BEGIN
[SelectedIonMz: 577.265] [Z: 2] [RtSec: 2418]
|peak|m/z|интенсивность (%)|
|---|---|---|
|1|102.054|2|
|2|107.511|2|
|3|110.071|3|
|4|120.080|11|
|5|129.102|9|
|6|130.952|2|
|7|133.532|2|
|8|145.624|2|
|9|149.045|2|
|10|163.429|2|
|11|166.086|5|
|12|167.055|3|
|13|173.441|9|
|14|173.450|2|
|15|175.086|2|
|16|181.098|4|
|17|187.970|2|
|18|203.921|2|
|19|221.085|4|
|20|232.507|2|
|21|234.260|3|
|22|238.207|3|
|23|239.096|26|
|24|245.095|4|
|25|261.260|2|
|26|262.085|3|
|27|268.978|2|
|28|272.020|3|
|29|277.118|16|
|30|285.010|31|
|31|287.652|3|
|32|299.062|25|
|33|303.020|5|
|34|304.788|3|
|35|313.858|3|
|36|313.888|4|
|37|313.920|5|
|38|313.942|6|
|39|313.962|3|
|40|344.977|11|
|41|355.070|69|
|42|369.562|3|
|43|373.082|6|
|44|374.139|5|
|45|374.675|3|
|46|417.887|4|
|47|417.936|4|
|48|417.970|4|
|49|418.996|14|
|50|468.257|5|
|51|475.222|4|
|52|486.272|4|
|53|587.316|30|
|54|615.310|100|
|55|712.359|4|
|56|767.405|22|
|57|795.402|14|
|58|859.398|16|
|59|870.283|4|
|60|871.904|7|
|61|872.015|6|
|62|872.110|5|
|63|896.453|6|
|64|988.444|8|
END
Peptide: RELSEPM(+15.99)EF
Posterior probability: 99%
PTMs: oxidation on M7
Chemical formula: C49H76N12O18S
Explained intensity: 38%
Bonds covered: 5 of 8
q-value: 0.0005
Protein match: Transcription factor p65 (RELA, Q04206)
Position in protein: 278-286
Organism: Homo sapiens
Order not shown by the fragments: R1-S4
Interpreted peaks: 166.086: y1+; 486.272: b4+; 615.310: b5+; 712.359: b6+; 859.398: b7+; 988.444: b8+; 277.118: y2-H2O+; 475.222: y4-CH4SO+; 468.257: b4-H2O+; 795.402: b7-CH4SO+; 587.316: a5+; 374.139: int(EPM(+15.99)); 102.054: immonium E; 120.080: immonium F

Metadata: Sample origin: Homo sapiens. The samples were not digested with a protease. The data come from Orbitrap Fusion.